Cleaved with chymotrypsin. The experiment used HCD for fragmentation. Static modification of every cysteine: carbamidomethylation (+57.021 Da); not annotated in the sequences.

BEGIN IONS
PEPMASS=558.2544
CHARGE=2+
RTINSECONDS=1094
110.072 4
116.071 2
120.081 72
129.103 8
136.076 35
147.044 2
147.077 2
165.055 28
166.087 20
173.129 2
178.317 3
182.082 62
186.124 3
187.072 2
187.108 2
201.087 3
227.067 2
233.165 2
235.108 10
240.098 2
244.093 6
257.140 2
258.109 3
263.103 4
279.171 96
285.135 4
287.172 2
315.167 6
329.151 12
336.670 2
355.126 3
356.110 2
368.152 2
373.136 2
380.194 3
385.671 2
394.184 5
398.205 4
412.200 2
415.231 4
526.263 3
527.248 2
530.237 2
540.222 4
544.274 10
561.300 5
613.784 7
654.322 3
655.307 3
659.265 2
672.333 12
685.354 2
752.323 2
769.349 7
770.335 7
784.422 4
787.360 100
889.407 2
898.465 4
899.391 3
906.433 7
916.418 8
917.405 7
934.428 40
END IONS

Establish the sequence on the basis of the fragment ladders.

Precursor m/z 558.2544 at 2+ works out to 1114.494 Da neutral mass.

We read the b series from the N-terminus, starting from a proton (1.007):
b2 186.124: +185.117 = possibly G + K
b3 287.172: +101.048 = T
b4 415.231: +128.059 = Q
b5 544.274: +129.043 = E
b6 672.333: +128.059 = Q
b7 787.360: +115.027 = D
b8 934.428: +147.068 = F
Step from the last b ion to MH+ less water: 163.06 = Y

Partial sequence: [185.117 Da]TQEQDFY.

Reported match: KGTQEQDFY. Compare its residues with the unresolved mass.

185.117 = KG (calculated 185.116)
The whole peptide comes to 1114.493 Da, against 1114.494 measured.

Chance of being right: 99%
Fragment assignments: 787.360 (b7); 120.081 (immonium F); 182.082 (y1); 934.428 (b8); 136.076 (immonium Y); 672.333 (b6); 329.151 (y2); 544.274 (b5); 235.108 (int. DF-CO); 916.418 (b8-H2O); 906.433 (a8); 770.335 (b7-NH3); 917.405 (b8-NH3); 769.349 (b7-H2O); 244.093 (int. QD); 394.184 (b7++); 263.103 (int. DF); 415.231 (b4); 398.205 (b4-NH3); 355.126 (int. EQD-H2O); 186.124 (b2); 526.263 (b5-H2O); 655.307 (b6-NH3); 654.322 (b6-H2O); 258.109 (int. QE); 336.670 (b6++); 287.172 (b3); 385.671 (b7-NH3++); 527.248 (b5-NH3); 240.098 (int. QE-H2O); 373.136 (int. EQD)